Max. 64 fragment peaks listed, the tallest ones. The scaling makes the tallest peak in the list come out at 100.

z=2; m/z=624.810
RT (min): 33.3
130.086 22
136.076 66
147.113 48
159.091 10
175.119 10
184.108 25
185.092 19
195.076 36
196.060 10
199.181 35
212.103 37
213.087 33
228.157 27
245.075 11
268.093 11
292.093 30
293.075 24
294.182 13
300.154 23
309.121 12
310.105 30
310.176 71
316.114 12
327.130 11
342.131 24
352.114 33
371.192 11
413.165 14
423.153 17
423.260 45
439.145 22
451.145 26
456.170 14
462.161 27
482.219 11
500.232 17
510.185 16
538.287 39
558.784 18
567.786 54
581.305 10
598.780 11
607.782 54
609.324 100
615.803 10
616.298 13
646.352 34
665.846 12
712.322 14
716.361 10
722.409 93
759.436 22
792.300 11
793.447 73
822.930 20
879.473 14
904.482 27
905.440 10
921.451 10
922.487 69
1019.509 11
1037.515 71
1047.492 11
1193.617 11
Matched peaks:
- y5, 609.32
- y6, 722.41
- y7, 793.45
- y2, 310.18
- y9, 1037.52
- y8, 922.49
- imm Y, 136.08
- y10 2+, 567.79
- y1, 147.11
- y3, 423.26
- y4, 538.29
- b2, 212.10
- b2-NH3, 195.08
- PD internal, 213.09
- b3-NH3, 310.11
- y8-H2O, 904.48
- a2, 184.11
- PDE internal, 342.13
- LAD internal, 300.15
- b4-NH3, 439.15
- y1-NH3, 130.09
- PD-CO internal, 185.09
- y10-H2O 2+, 558.78
- b5-NH3, 510.19
- PDEA internal, 413.17
- b4, 456.17
- p-NH3 2+, 616.30
- b3-H2O, 309.12
- DEA internal, 316.11
- b3, 327.13
- DE internal, 245.08
- y9-H2O, 1019.51
- ALAD internal, 371.19
- p-H2O 2+, 615.80
First choice: NPDEALADIYK 99%
Mods: none; Chemical formula: C55H85N13O20; Theoretical neutral mass: 1247.6034 Da; Share of listed intensity explained: 68%; Bonds covered: 10 of 10; From protein: Tubulin polymerization promoting protein family member 2 (TPPP2, A0A9L0TT02); Order not fixed by the main ion series: none

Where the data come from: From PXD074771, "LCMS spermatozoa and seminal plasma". Derived from Equus caballus. The protein sample was treated with trypsin for digestion. Run on Q Exactive HF, fragmented with HCD.